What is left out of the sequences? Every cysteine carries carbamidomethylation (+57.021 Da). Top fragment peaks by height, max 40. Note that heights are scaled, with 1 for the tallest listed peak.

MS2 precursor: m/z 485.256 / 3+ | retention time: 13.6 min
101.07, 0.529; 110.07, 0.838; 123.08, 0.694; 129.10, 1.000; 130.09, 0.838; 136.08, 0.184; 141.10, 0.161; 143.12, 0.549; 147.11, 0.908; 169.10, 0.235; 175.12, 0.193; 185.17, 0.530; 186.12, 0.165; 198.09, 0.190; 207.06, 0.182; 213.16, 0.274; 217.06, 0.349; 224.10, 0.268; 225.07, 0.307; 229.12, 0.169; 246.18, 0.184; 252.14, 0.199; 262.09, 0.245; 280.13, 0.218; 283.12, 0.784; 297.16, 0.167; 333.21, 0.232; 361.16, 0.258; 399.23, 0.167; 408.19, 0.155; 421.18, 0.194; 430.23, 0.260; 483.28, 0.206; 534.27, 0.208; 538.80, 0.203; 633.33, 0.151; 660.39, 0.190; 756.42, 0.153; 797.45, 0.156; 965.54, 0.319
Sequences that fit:
#1 M[Oxidation]NVQPAHDIVSVK [0.99]
Elemental formula: C62H104N18O20S
Intensity explained: 54%
Backbone bonds with an ion: 8 of 12
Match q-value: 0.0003
Protein: Rieske iron-sulfur protein (NITMOv2_4519, A0A0K2GIW0)
Species: Nitrospira moscoviensis
Matched peaks: y1-H2O+ 129.10, y1+ 147.11, immonium H 110.07, y1-NH3+ 130.09, immonium Q 101.07, y9+ 965.54, b3+ 361.16, b2+ 262.09, y3+ 333.21, PAHDI internal 534.27, y9++ 483.28, y10-NH3++ 538.80, PAHD internal 421.18, y6+ 660.39, b2-CH4SO+ 198.09, y2+ 246.18, y7++ 399.23, b3-CH4SO+ 297.16, y7+ 797.45, PAHDIV internal 633.33

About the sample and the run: The sample under study is from Nitrospira moscoviensis. Conditions of this sample: strain: M-1; genome: NZ_CP011801.1; material: cells; medium: NOB mineral salts medium with nitrite; setting: membrane bioreactor, steady state; extract: membrane protein fraction (DDM solubilised). The peptides come from proteins digested with trypsin. Measurements were performed with Q Exactive as the instrument.